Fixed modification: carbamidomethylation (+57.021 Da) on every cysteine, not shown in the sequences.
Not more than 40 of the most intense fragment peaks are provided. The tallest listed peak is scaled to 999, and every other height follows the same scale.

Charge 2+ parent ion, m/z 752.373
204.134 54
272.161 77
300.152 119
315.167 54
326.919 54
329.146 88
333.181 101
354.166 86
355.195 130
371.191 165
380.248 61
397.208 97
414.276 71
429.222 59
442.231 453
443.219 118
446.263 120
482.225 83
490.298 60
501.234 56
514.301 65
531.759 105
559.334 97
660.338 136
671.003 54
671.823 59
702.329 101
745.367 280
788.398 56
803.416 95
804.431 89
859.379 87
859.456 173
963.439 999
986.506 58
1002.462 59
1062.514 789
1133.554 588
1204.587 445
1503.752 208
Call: DAIAAVCDEILEGK [confident]
PTMs: only the fixed ones
Theoretical neutral mass: 1502.7287 Da
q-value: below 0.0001
Source protein: Fumarate hydratase class II (fumC, A0A1J7CDX7)
Position in protein: 71-84
Taxon: Flavobacterium johnsoniae
Stretches of unproven order: D1-I3, D8-E9, G13-K14
What each peak is:
ion	m/z
y2+	204.134
a3+	272.161
b3+	300.152
y3-H2O+	315.167
y3+	333.181
b4+	371.191
b5+	442.231
y4+	446.263
y8++	482.225
y9++	531.759
y5+	559.334
y7+	803.416
y8+	963.439
y9+	1062.514
y10+	1133.554
y11+	1204.587

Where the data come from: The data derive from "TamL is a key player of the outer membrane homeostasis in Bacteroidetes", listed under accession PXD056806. The material is from Flavobacterium johnsoniae. The peptides come from proteins digested with trypsin. The measurements were made on timsTOF Pro.